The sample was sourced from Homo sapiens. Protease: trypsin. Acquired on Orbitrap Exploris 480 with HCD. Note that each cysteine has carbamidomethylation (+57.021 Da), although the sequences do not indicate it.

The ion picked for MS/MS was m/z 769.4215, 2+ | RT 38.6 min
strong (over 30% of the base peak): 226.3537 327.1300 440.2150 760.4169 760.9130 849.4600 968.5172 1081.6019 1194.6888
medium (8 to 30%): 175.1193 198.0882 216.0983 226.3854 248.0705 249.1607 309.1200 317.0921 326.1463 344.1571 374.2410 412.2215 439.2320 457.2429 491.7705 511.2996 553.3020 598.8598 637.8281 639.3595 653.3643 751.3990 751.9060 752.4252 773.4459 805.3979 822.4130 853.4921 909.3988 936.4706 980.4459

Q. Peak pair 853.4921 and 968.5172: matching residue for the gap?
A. Taking the difference yields 115.0251, in agreement with aspartate (D), residue mass 115.0269.

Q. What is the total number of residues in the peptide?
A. Its length is 13 residues.

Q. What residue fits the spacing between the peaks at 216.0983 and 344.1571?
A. Here the gap is 128.0588, a match for glutamine (Q) with its residue mass of 128.0586.

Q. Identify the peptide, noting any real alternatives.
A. QSQLIDTLQHQVK
Posterior probability: 99%

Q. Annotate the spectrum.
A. [(374.2410, "y(3)"), (511.2996, "y(4)"), (639.3595, "y(5)"), (853.4921, "y(7)"), (968.5172, "y(8)"), (1081.6019, "y(9)"), (1194.6888, "y(10)"), (216.0983, "b(2)"), (344.1571, "b(3)"), (457.2429, "b(4)"), (653.3643, "y(11)-NH3++"), (198.0882, "b(2)-H2O"), (326.1463, "b(3)-H2O"), (327.1300, "b(3)-NH3"), (439.2320, "b(4)-H2O"), (440.2150, "b(4)-NH3"), (553.3020, "b(5)-NH3"), (637.8281, "b(11)-H2O++"), (760.4169, "prec-H2O++"), (760.9130, "prec-NH3++")]

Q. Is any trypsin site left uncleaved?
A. None present.

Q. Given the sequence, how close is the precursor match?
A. Theoretical m/z 769.4203; mass error +1.6 ppm.

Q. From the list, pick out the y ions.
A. y3, y4, y5, y7, y8, y9 and y10.